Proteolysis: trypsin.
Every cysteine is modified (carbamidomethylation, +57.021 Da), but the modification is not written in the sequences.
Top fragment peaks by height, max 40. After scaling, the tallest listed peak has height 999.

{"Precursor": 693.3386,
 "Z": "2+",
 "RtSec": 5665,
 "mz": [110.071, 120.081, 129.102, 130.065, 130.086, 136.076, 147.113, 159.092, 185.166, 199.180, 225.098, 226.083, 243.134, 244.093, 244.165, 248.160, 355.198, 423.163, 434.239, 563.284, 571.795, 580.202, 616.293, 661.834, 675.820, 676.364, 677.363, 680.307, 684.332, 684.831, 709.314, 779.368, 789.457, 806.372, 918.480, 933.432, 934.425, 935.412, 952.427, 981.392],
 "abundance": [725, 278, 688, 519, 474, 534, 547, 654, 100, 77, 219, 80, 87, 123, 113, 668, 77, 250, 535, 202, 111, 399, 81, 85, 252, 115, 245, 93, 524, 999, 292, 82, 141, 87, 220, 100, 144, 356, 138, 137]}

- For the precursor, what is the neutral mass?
  1384.663 Da, the result of (m/z minus 1.00728) times 2.

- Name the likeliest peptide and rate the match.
  * QDSHEIIEWTK (confident)

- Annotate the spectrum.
  110.071 = imm H, 129.102 = y(1)-H2O, 130.086 = y(1)-NH3, 147.113 = y(1), 159.092 = imm W, 225.098 = internal SH, 226.083 = b(2)-H2O, 243.134 = internal EI, 244.093 = b(2), 248.160 = y(2), 434.239 = y(3), 563.284 = y(4), 571.795 = y(9)++, 580.202 = b(5)-NH3, 676.364 = y(5), 684.332 = parent-H2O++, 684.831 = parent-NH3++, 789.457 = y(6), 806.372 = b(7)-NH3, 918.480 = y(7), 934.425 = b(8)-H2O, 935.412 = b(8)-NH3, 952.427 = b(8)

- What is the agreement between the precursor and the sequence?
  Calculated m/z: 693.3384; error: +0.3 ppm.

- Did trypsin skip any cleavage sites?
  Missed sites: 0.

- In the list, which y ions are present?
  y1, y2, y3, y4, y5, y6, y7 and y9.

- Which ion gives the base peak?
  The ion observed at m/z 684.831 is parent-NH3++. It represents the whole peptide after loss of ammonia.